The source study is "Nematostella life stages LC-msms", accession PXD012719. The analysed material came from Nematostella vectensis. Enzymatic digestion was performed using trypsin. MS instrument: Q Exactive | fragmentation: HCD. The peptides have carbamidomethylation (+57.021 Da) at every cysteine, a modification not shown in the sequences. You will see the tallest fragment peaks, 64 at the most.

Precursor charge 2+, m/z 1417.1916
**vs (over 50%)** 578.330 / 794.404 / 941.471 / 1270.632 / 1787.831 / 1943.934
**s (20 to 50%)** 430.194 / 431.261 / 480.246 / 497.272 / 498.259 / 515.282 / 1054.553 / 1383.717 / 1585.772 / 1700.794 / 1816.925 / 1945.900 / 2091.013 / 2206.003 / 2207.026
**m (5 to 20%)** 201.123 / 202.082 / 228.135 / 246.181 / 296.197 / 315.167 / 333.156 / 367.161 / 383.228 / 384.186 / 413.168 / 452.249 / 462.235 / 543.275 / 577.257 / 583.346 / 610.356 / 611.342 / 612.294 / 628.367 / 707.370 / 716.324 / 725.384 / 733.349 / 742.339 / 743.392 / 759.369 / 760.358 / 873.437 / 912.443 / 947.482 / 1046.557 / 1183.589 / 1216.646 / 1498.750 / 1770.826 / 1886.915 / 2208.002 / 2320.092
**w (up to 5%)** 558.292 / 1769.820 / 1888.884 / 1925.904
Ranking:
#1 LSISNLDFGVSDSDISELFSEFGQVK | 99%
Modifications: none
Molecular formula: C126H193N29O45
Mass error: -0.7 ppm
Explained intensity: 76%
Cleavages seen: 20 of 25
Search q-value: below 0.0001
Protein's organism: Nematostella vectensis
Measured neutral mass: 2832.369 Da
Order taken from the database: L1-S2, I3-N5, G23-Q24, V25-K26
Identified fragments:
  246.181 y2
  431.261 y4
  578.330 y5
  707.370 y6
  794.404 y7
  941.471 y8
  1054.553 y9
  1183.589 y10
  1270.632 y11
  1383.717 y12
  1498.750 y13
  1585.772 y14
  1700.794 y15
  1787.831 y16
  1886.915 y17
  1943.934 y18
  2206.003 y20
  201.123 b2
  515.282 b5
  628.367 b6
  743.392 b7
  947.482 b9
  1046.557 b10
  1769.820 y16-18
  1925.904 y18-18
  296.197 b3-18
  383.228 b4-18
  497.272 b5-18
  498.259 b5-17
  610.356 b6-18
  611.342 b6-17
  725.384 b7-18
  873.437 b8-17
  202.082 SN internal
  228.135 NL internal
  315.167 ISN internal
  333.156 FGQ internal
  430.194 SNLD internal
  1770.826 y16-18 isotope